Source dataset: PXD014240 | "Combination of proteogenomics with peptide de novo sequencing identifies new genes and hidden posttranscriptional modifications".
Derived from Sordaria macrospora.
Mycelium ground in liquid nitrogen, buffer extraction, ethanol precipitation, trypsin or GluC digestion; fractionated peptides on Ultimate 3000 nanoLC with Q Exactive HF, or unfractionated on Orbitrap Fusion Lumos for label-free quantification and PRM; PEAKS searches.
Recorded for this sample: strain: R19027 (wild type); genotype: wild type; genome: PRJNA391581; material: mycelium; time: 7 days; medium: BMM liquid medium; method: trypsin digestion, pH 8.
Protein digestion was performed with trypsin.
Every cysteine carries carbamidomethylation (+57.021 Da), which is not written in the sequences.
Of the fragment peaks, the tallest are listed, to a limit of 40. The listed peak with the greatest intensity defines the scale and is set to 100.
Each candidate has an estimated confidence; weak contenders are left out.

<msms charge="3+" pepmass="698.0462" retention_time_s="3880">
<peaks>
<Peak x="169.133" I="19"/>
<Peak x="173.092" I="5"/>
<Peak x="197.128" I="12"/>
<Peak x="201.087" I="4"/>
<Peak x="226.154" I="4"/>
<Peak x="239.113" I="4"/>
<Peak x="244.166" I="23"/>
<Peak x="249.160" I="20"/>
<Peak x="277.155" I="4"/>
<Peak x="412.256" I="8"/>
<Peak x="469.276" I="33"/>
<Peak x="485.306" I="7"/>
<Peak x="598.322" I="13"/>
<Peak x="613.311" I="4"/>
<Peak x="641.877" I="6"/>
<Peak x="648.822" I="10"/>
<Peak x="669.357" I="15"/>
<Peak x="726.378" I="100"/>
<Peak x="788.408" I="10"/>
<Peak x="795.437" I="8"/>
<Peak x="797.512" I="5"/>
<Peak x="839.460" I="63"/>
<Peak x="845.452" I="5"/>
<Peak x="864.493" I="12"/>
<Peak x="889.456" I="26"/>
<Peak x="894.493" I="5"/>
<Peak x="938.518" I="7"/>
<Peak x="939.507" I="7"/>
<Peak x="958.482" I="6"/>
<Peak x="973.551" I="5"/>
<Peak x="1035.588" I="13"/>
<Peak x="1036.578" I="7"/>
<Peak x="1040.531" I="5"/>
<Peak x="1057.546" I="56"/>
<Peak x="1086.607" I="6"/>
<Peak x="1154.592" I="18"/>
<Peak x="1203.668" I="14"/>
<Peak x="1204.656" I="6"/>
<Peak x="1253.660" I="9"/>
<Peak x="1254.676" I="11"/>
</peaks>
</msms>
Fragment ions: 244.166 y2 | 412.256 y4 | 469.276 y5 | 598.322 y6 | 669.357 y7 | 726.378 y8 | 839.460 y9 | 1035.588 y11 | 1203.668 y13 | 277.155 b2 | 788.408 b6 | 889.456 b7 | 1057.546 b9 | 1154.592 b10 | 1253.660 b11 | 226.154 y2-H2O | 1040.531 b9-NH3 | 249.160 a2 | 169.133 int. PV-CO | 173.092 int. AE-CO | 197.128 int. PV | 201.087 int. AE | 239.113 int. HT
ID: LYNFLHTPAPVLGAEGPAPK (0.99)
Formula: C99H150N24O26
Calculated mass: 2091.1153 Da
Precursor error: +0.7 ppm
Bond coverage: 12 of 19
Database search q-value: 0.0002
Taxon: Sordaria macrospora
Observed mass: 2091.117 Da
Stretches of unproven order: L1-Y2, N3-H6, P8-A9, P17-A18, P19-K20